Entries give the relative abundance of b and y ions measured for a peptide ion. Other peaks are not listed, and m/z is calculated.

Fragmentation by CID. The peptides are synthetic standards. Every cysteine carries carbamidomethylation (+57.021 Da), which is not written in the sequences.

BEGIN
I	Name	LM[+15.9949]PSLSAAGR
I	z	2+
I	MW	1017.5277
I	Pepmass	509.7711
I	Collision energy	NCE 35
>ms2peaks
mz=175.119 abundance=1 ion=y1
mz=231.127 abundance=1 ion=y5^2
mz=232.140 abundance=1 ion=y2
mz=261.127 abundance=22 ion=b2
mz=303.178 abundance=1 ion=y3
mz=331.185 abundance=1 ion=y7^2
mz=358.180 abundance=1 ion=b3
mz=374.215 abundance=1 ion=y4
mz=379.711 abundance=7 ion=y8^2
mz=445.212 abundance=2 ion=b4
mz=453.229 abundance=2 ion=y9^2
mz=461.247 abundance=3 ion=y5
mz=558.296 abundance=1 ion=b5
mz=574.331 abundance=1 ion=y6
mz=645.328 abundance=1 ion=b6
mz=661.363 abundance=1 ion=y7
mz=716.365 abundance=1 ion=b7
mz=758.416 abundance=100 ion=y8
mz=787.402 abundance=1 ion=b8
mz=844.423 abundance=1 ion=b9
mz=905.451 abundance=1 ion=y9
END

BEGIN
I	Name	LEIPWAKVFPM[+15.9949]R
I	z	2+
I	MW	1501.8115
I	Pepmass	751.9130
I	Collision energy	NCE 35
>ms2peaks
mz=243.134 abundance=6 ion=b2
mz=322.154 abundance=1 ion=y2
mz=356.218 abundance=2 ion=b3
mz=397.223 abundance=1 ion=y6^2
mz=419.207 abundance=6 ion=y3
mz=432.742 abundance=1 ion=y7^2
mz=453.271 abundance=1 ion=b4
mz=469.279 abundance=1 ion=b8^2
mz=525.781 abundance=5 ion=y8^2
mz=542.813 abundance=29 ion=b9^2
mz=566.276 abundance=15 ion=y4
mz=574.308 abundance=100 ion=y9^2
mz=591.340 abundance=1 ion=b10^2
mz=630.850 abundance=73 ion=y10^2
mz=639.350 abundance=2 ion=b5
mz=665.344 abundance=12 ion=y5
mz=695.371 abundance=3 ion=y11^2
mz=710.387 abundance=8 ion=b6
mz=793.439 abundance=12 ion=y6
mz=838.482 abundance=1 ion=b7
mz=864.476 abundance=11 ion=y7
mz=937.551 abundance=9 ion=b8
mz=1050.555 abundance=4 ion=y8
mz=1084.619 abundance=8 ion=b9
mz=1147.608 abundance=22 ion=y9
mz=1181.672 abundance=1 ion=b10
mz=1260.692 abundance=1 ion=y10
mz=1328.707 abundance=1 ion=b11
mz=1389.735 abundance=1 ion=y11
END

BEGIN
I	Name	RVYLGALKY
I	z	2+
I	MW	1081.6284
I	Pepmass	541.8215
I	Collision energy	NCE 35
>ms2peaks
mz=182.081 abundance=10 ion=y1
mz=256.177 abundance=1 ion=b2
mz=266.666 abundance=1 ion=b4^2
mz=276.163 abundance=1 ion=y5^2
mz=295.176 abundance=1 ion=b5^2
mz=310.176 abundance=12 ion=y2
mz=330.695 abundance=1 ion=b6^2
mz=387.237 abundance=4 ion=b7^2
mz=414.237 abundance=1 ion=y7^2
mz=419.240 abundance=2 ion=b3
mz=423.260 abundance=3 ion=y3
mz=451.285 abundance=7 ion=b8^2
mz=463.771 abundance=1 ion=y8^2
mz=494.297 abundance=1 ion=y4
mz=532.324 abundance=16 ion=b4
mz=551.319 abundance=1 ion=y5
mz=589.346 abundance=3 ion=b5
mz=660.383 abundance=22 ion=b6
mz=664.403 abundance=1 ion=y6
mz=773.467 abundance=100 ion=b7
mz=827.466 abundance=1 ion=y7
mz=901.562 abundance=11 ion=b8
mz=926.535 abundance=1 ion=y8
END

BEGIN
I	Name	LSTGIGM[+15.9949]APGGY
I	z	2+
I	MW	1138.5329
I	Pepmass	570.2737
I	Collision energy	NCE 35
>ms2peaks
mz=182.081 abundance=18 ion=y1
mz=201.123 abundance=4 ion=b2
mz=239.103 abundance=4 ion=y2
mz=296.124 abundance=5 ion=y3
mz=302.171 abundance=2 ion=b3
mz=359.193 abundance=9 ion=b4
mz=393.177 abundance=100 ion=y4
mz=464.214 abundance=75 ion=y5
mz=472.277 abundance=45 ion=b5
mz=529.298 abundance=7 ion=b6
mz=611.249 abundance=5 ion=y6
mz=668.271 abundance=76 ion=y7
mz=676.333 abundance=50 ion=b7
mz=747.371 abundance=75 ion=b8
mz=781.355 abundance=7 ion=y8
mz=838.376 abundance=7 ion=y9
mz=844.423 abundance=23 ion=b9
mz=901.445 abundance=8 ion=b10
mz=939.424 abundance=7 ion=y10
mz=958.466 abundance=26 ion=b11
mz=1026.456 abundance=2 ion=y11
END

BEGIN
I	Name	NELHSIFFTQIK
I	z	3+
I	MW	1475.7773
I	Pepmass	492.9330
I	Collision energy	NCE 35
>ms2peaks
mz=147.113 abundance=1 ion=y1
mz=244.093 abundance=11 ion=b2
mz=245.155 abundance=2 ion=y4^2
mz=247.622 abundance=1 ion=b4^2
mz=260.197 abundance=5 ion=y2
mz=291.138 abundance=1 ion=b5^2
mz=318.689 abundance=17 ion=y5^2
mz=347.680 abundance=6 ion=b6^2
mz=357.177 abundance=1 ion=b3
mz=388.255 abundance=4 ion=y3
mz=392.224 abundance=37 ion=y6^2
mz=421.214 abundance=9 ion=b7^2
mz=489.303 abundance=1 ion=y4
mz=494.236 abundance=1 ion=b4
mz=545.272 abundance=2 ion=b9^2
mz=560.811 abundance=6 ion=y9^2
mz=581.268 abundance=3 ion=b5
mz=609.301 abundance=5 ion=b10^2
mz=617.353 abundance=100 ion=y10^2
mz=636.372 abundance=53 ion=y5
mz=665.843 abundance=2 ion=b11^2
mz=681.874 abundance=12 ion=y11^2
mz=694.352 abundance=14 ion=b6
mz=783.440 abundance=36 ion=y6
mz=841.420 abundance=6 ion=b7
mz=896.524 abundance=1 ion=y7
mz=983.556 abundance=2 ion=y8
mz=988.489 abundance=1 ion=b8
mz=1089.536 abundance=1 ion=b9
mz=1217.595 abundance=1 ion=b10
END

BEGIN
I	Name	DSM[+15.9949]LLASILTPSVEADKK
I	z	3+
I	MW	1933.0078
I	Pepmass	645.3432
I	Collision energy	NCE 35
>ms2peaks
mz=203.066 abundance=1 ion=b2
mz=231.140 abundance=1 ion=y4^2
mz=275.208 abundance=2 ion=y2
mz=295.661 abundance=1 ion=y5^2
mz=345.195 abundance=1 ion=y6^2
mz=350.102 abundance=11 ion=b3
mz=390.235 abundance=1 ion=y3
mz=437.237 abundance=6 ion=y8^2
mz=461.272 abundance=1 ion=y4
mz=463.186 abundance=9 ion=b4
mz=487.761 abundance=6 ion=y9^2
mz=544.303 abundance=8 ion=y10^2
mz=576.270 abundance=15 ion=b5
mz=590.314 abundance=1 ion=y5
mz=600.845 abundance=6 ion=y11^2
mz=644.361 abundance=1 ion=y12^2
mz=679.880 abundance=100 ion=y13^2
mz=689.383 abundance=3 ion=y6
mz=734.339 abundance=3 ion=b7
mz=736.422 abundance=75 ion=y14^2
mz=776.415 abundance=2 ion=y7
mz=792.964 abundance=62 ion=y15^2
mz=847.423 abundance=2 ion=b8
mz=866.482 abundance=22 ion=y16^2
mz=873.468 abundance=11 ion=y8
mz=894.458 abundance=1 ion=b17^2
mz=909.998 abundance=1 ion=y17^2
mz=960.507 abundance=2 ion=b9
mz=974.515 abundance=5 ion=y9
mz=1061.555 abundance=1 ion=b10
mz=1087.599 abundance=2 ion=y10
mz=1158.608 abundance=1 ion=b11
mz=1200.683 abundance=1 ion=y11
mz=1344.708 abundance=1 ion=b13
END

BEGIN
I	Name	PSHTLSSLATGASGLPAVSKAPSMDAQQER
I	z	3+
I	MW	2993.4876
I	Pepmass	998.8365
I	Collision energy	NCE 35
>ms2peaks
mz=304.162 abundance=3 ion=y2
mz=312.161 abundance=1 ion=b6^2
mz=316.162 abundance=1 ion=y5^2
mz=373.675 abundance=1 ion=y6^2
mz=412.219 abundance=1 ion=b8^2
mz=423.199 abundance=4 ion=b4
mz=432.220 abundance=3 ion=y3
mz=439.195 abundance=1 ion=y7^2
mz=498.261 abundance=1 ion=b10^2
mz=526.772 abundance=1 ion=b11^2
mz=531.238 abundance=2 ion=y9^2
mz=536.283 abundance=17 ion=b5
mz=560.279 abundance=3 ion=y4
mz=562.291 abundance=1 ion=b12^2
mz=566.756 abundance=3 ion=y10^2
mz=623.315 abundance=10 ion=b6
mz=631.316 abundance=33 ion=y5
mz=634.318 abundance=2 ion=b14^2
mz=674.320 abundance=23 ion=y12^2
mz=690.859 abundance=2 ion=b15^2
mz=710.347 abundance=8 ion=b7
mz=723.854 abundance=3 ion=y13^2
mz=739.386 abundance=1 ion=b16^2
mz=746.343 abundance=7 ion=y6
mz=759.372 abundance=6 ion=y14^2
mz=774.904 abundance=3 ion=b17^2
mz=807.899 abundance=76 ion=y15^2
mz=823.431 abundance=26 ion=b8
mz=824.439 abundance=13 ion=b18^2
mz=864.441 abundance=7 ion=y16^2
mz=877.383 abundance=18 ion=y7
mz=892.952 abundance=24 ion=y17^2
mz=894.468 abundance=38 ion=b9
mz=932.002 abundance=58 ion=b20^2
mz=936.468 abundance=39 ion=y18^2
mz=964.415 abundance=27 ion=y8
mz=971.986 abundance=37 ion=y19^2
mz=1052.537 abundance=20 ion=b11
mz=1059.563 abundance=4 ion=b23^2
mz=1061.468 abundance=97 ion=y9
mz=1086.539 abundance=100 ion=y22^2
mz=1123.574 abundance=18 ion=b12
mz=1125.083 abundance=10 ion=b24^2
mz=1132.505 abundance=44 ion=y10
mz=1143.081 abundance=33 ion=y23^2
mz=1182.597 abundance=13 ion=b25^2
mz=1210.606 abundance=10 ion=b13
mz=1218.115 abundance=2 ion=b26^2
mz=1260.600 abundance=9 ion=y11
mz=1267.628 abundance=3 ion=b14
mz=1282.145 abundance=2 ion=b27^2
mz=1346.174 abundance=3 ion=b28^2
mz=1347.632 abundance=23 ion=y12
mz=1380.712 abundance=30 ion=b15
mz=1446.701 abundance=6 ion=y13
mz=1477.765 abundance=2 ion=b16
mz=1517.738 abundance=3 ion=y14
mz=1548.802 abundance=4 ion=b17
mz=1614.790 abundance=17 ion=y15
mz=1647.870 abundance=5 ion=b18
mz=1734.902 abundance=1 ion=b19
mz=1784.896 abundance=2 ion=y17
mz=1862.997 abundance=1 ion=b20
mz=1871.928 abundance=2 ion=y18
mz=1934.034 abundance=1 ion=b21
mz=1942.965 abundance=1 ion=y19
END

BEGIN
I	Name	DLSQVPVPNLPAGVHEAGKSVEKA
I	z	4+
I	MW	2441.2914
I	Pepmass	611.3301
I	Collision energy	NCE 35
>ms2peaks
mz=174.100 abundance=1 ion=y3^2
mz=218.150 abundance=1 ion=y2
mz=221.134 abundance=1 ion=y6^3
mz=223.634 abundance=1 ion=y4^2
mz=229.118 abundance=5 ion=b2
mz=240.141 abundance=1 ion=y7^3
mz=267.150 abundance=1 ion=y5^2
mz=306.835 abundance=1 ion=y9^3
mz=316.150 abundance=3 ion=b3
mz=331.198 abundance=1 ion=y6^2
mz=347.193 abundance=1 ion=y3
mz=385.544 abundance=1 ion=y11^3
mz=395.227 abundance=1 ion=y8^2
mz=404.551 abundance=1 ion=y12^3
mz=428.230 abundance=1 ion=y13^3
mz=444.209 abundance=5 ion=b4
mz=446.261 abundance=1 ion=y4
mz=459.748 abundance=1 ion=y9^2
mz=498.275 abundance=5 ion=y15^3
mz=528.278 abundance=3 ion=y10^2
mz=533.293 abundance=3 ion=y5
mz=536.290 abundance=3 ion=y16^3
mz=543.277 abundance=43 ion=b5
mz=568.641 abundance=100 ion=y17^3
mz=577.812 abundance=2 ion=y11^2
mz=601.664 abundance=3 ion=y18^3
mz=637.343 abundance=1 ion=b19^3
mz=640.330 abundance=3 ion=b6
mz=641.841 abundance=2 ion=y13^2
mz=666.353 abundance=1 ion=b20^3
mz=690.367 abundance=41 ion=y14^2
mz=709.723 abundance=9 ion=y21^3
mz=718.409 abundance=1 ion=y7
mz=738.734 abundance=23 ion=y22^3
mz=739.398 abundance=23 ion=b7
mz=742.390 abundance=3 ion=b22^3
mz=746.910 abundance=5 ion=y15^2
mz=776.429 abundance=1 ion=y23^3
mz=785.089 abundance=5 ion=b23^3
mz=789.446 abundance=1 ion=y8
mz=803.931 abundance=5 ion=y16^2
mz=827.433 abundance=1 ion=b16^2
mz=836.451 abundance=2 ion=b8
mz=852.457 abundance=62 ion=y17^2
mz=891.463 abundance=1 ion=b18^2
mz=901.992 abundance=1 ion=y18^2
mz=918.489 abundance=1 ion=y9
mz=950.494 abundance=22 ion=b9
mz=950.518 abundance=22 ion=y19^2
mz=955.510 abundance=1 ion=b19^2
mz=999.026 abundance=1 ion=b20^2
mz=1000.052 abundance=2 ion=y20^2
mz=1048.560 abundance=1 ion=b21^2
mz=1055.548 abundance=1 ion=y10
mz=1063.578 abundance=2 ion=b10
mz=1107.598 abundance=1 ion=y22^2
mz=1154.616 abundance=1 ion=y11
mz=1160.631 abundance=1 ion=b11
mz=1164.140 abundance=1 ion=y23^2
mz=1177.129 abundance=1 ion=b23^2
mz=1379.728 abundance=1 ion=y14
mz=1492.812 abundance=1 ion=y15
END

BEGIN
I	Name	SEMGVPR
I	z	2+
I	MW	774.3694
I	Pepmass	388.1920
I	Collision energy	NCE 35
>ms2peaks
mz=175.119 abundance=1 ion=y1
mz=214.634 abundance=1 ion=y4^2
mz=217.082 abundance=56 ion=b2
mz=272.172 abundance=21 ion=y2
mz=280.155 abundance=14 ion=y5^2
mz=344.676 abundance=1 ion=y6^2
mz=348.122 abundance=13 ion=b3
mz=371.240 abundance=5 ion=y3
mz=405.144 abundance=2 ion=b4
mz=428.262 abundance=40 ion=y4
mz=504.212 abundance=14 ion=b5
mz=559.302 abundance=100 ion=y5
mz=601.265 abundance=1 ion=b6
mz=688.345 abundance=1 ion=y6
END

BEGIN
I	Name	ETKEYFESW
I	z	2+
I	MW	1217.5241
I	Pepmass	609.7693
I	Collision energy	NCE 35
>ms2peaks
mz=205.097 abundance=51 ion=y1
mz=231.098 abundance=3 ion=b2
mz=292.129 abundance=100 ion=y2
mz=359.193 abundance=2 ion=b3
mz=421.172 abundance=30 ion=y3
mz=464.208 abundance=2 ion=b7^2
mz=488.235 abundance=25 ion=b4
mz=494.724 abundance=3 ion=y7^2
mz=507.724 abundance=13 ion=b8^2
mz=545.248 abundance=4 ion=y8^2
mz=568.240 abundance=55 ion=y4
mz=651.298 abundance=15 ion=b5
mz=731.304 abundance=17 ion=y5
mz=798.367 abundance=12 ion=b6
mz=860.346 abundance=10 ion=y6
mz=927.409 abundance=41 ion=b7
mz=988.441 abundance=11 ion=y7
mz=1014.441 abundance=39 ion=b8
mz=1089.489 abundance=1 ion=y8
END

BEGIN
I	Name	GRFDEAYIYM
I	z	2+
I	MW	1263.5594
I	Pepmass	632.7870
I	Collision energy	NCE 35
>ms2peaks
mz=214.130 abundance=1 ion=b2
mz=303.138 abundance=1 ion=b5^2
mz=313.122 abundance=56 ion=y2
mz=361.198 abundance=1 ion=b3
mz=420.188 abundance=2 ion=b7^2
mz=426.206 abundance=8 ion=y3
mz=476.730 abundance=19 ion=b8^2
mz=558.261 abundance=90 ion=b9^2
mz=589.269 abundance=7 ion=y4
mz=604.276 abundance=13 ion=y9^2
mz=605.268 abundance=10 ion=b5
mz=660.306 abundance=2 ion=y5
mz=676.305 abundance=7 ion=b6
mz=789.349 abundance=1 ion=y6
mz=839.368 abundance=21 ion=b7
mz=952.452 abundance=100 ion=b8
mz=1051.444 abundance=1 ion=y8
mz=1115.516 abundance=16 ion=b9
END

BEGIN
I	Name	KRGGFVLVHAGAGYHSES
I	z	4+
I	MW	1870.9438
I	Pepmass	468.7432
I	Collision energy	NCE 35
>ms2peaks
mz=143.105 abundance=1 ion=b2^2
mz=182.776 abundance=1 ion=b5^3
mz=200.127 abundance=1 ion=b4^2
mz=230.095 abundance=1 ion=y4^2
mz=235.092 abundance=2 ion=y2
mz=253.494 abundance=1 ion=b7^3
mz=273.661 abundance=4 ion=b5^2
mz=285.203 abundance=1 ion=b2
mz=311.627 abundance=1 ion=y5^2
mz=322.124 abundance=4 ion=y3
mz=323.195 abundance=11 ion=b6^2
mz=332.203 abundance=44 ion=b9^3
mz=339.146 abundance=3 ion=y10^3
mz=340.138 abundance=3 ion=y6^2
mz=355.882 abundance=17 ion=b10^3
mz=372.169 abundance=4 ion=y11^3
mz=374.889 abundance=27 ion=b11^3
mz=379.737 abundance=9 ion=b7^2
mz=398.568 abundance=23 ion=b12^3
mz=404.167 abundance=7 ion=y8^2
mz=429.271 abundance=21 ion=b8^2
mz=439.686 abundance=22 ion=y9^2
mz=442.886 abundance=91 ion=y13^3
mz=497.801 abundance=50 ion=b9^2
mz=508.215 abundance=20 ion=y10^2
mz=517.616 abundance=18 ion=b15^3
mz=533.319 abundance=7 ion=b10^2
mz=546.627 abundance=30 ion=b16^3
mz=557.749 abundance=25 ion=y11^2
mz=561.830 abundance=14 ion=b11^2
mz=581.957 abundance=100 ion=y17^3
mz=589.641 abundance=22 ion=b17^3
mz=597.349 abundance=6 ion=b12^2
mz=614.291 abundance=31 ion=y12^2
mz=622.247 abundance=2 ion=y5
mz=625.859 abundance=7 ion=b13^2
mz=645.383 abundance=5 ion=b6
mz=663.826 abundance=11 ion=y13^2
mz=679.268 abundance=11 ion=y6
mz=707.391 abundance=25 ion=b14^2
mz=737.360 abundance=1 ion=y14^2
mz=750.305 abundance=5 ion=y7
mz=758.467 abundance=2 ion=b7
mz=765.870 abundance=1 ion=y15^2
mz=794.381 abundance=1 ion=y16^2
mz=807.327 abundance=17 ion=y8
mz=819.437 abundance=1 ion=b16^2
mz=857.536 abundance=2 ion=b8
mz=872.432 abundance=1 ion=y17^2
mz=878.364 abundance=9 ion=y9
mz=883.958 abundance=1 ion=b17^2
mz=1015.423 abundance=1 ion=y10
mz=1065.632 abundance=1 ion=b10
END

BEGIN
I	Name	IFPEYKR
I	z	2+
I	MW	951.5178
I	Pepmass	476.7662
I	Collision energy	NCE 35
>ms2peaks
mz=175.119 abundance=1 ion=y1
mz=261.160 abundance=16 ion=b2
mz=298.164 abundance=1 ion=y4^2
mz=303.214 abundance=1 ion=y2
mz=346.690 abundance=100 ion=y5^2
mz=358.213 abundance=1 ion=b3
mz=389.710 abundance=1 ion=b6^2
mz=420.224 abundance=9 ion=y6^2
mz=466.277 abundance=3 ion=y3
mz=487.255 abundance=1 ion=b4
mz=595.320 abundance=2 ion=y4
mz=650.318 abundance=1 ion=b5
mz=692.373 abundance=75 ion=y5
mz=778.413 abundance=1 ion=b6
mz=839.441 abundance=1 ion=y6
END

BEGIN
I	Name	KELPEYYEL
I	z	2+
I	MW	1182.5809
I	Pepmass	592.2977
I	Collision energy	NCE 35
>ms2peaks
mz=234.644 abundance=1 ion=b4^2
mz=258.145 abundance=5 ion=b2
mz=261.145 abundance=15 ion=y2
mz=299.166 abundance=1 ion=b5^2
mz=371.229 abundance=94 ion=b3
mz=380.697 abundance=1 ion=b6^2
mz=424.208 abundance=28 ion=y3
mz=462.229 abundance=10 ion=b7^2
mz=468.282 abundance=3 ion=b4
mz=526.750 abundance=93 ion=b8^2
mz=597.324 abundance=3 ion=b5
mz=716.314 abundance=3 ion=y5
mz=760.388 abundance=56 ion=b6
mz=813.367 abundance=100 ion=y6
mz=923.451 abundance=61 ion=b7
mz=926.451 abundance=5 ion=y7
mz=1052.494 abundance=76 ion=b8
mz=1055.493 abundance=1 ion=y8
END